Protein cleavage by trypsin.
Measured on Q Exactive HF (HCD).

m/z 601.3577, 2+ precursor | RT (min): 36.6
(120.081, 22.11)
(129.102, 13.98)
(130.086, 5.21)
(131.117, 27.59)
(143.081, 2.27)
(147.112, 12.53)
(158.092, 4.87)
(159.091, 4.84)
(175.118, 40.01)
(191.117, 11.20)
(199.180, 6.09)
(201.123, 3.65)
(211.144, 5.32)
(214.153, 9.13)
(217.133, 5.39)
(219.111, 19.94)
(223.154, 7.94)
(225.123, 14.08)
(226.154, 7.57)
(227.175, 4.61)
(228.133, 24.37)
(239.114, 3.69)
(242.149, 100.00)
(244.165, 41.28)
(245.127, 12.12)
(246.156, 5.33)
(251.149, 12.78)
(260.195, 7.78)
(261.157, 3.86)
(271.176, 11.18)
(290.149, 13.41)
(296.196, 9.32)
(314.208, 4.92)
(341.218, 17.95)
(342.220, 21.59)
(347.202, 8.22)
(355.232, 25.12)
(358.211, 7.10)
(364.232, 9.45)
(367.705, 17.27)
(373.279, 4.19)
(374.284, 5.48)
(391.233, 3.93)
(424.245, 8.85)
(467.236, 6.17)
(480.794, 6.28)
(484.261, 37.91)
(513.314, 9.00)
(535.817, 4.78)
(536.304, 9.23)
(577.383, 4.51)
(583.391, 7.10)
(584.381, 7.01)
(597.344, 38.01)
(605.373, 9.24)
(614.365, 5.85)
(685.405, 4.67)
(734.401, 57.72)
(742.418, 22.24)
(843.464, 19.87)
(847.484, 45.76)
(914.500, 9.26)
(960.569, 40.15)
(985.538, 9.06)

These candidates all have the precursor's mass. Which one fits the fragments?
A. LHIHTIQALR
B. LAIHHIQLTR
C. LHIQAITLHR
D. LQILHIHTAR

D, LQILHIHTAR.

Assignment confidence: 99%
Peaks accounted for: [(158.09, "y1-NH3"), (175.12, "y1"), (199.18, "int(IL-CO)"), (214.15, "a2"), (223.15, "int(LH-CO)"), (225.12, "b2-NH3"), (227.18, "int(IL)"), (239.11, "int(HT)"), (242.15, "b2"), (246.16, "y2"), (251.15, "int(LH)"), (347.20, "y3"), (355.23, "b3"), (364.23, "int(ILH)"), (367.71, "y6^2"), (424.25, "y7^2"), (467.24, "y4-NH3"), (484.26, "y4"), (535.82, "y9-H2O^2"), (536.30, "y9-NH3^2"), (577.38, "a5"), (597.34, "y5"), (605.37, "b5"), (734.40, "y6"), (847.48, "y7"), (960.57, "y8")]
Probable co-eluting peptide: FAAATGATPIAGR (2+, m/z 602.32): b2 219.11, b3 290.15, y5 513.31, y8 742.42, y9 843.46, y10 914.50, y11 985.54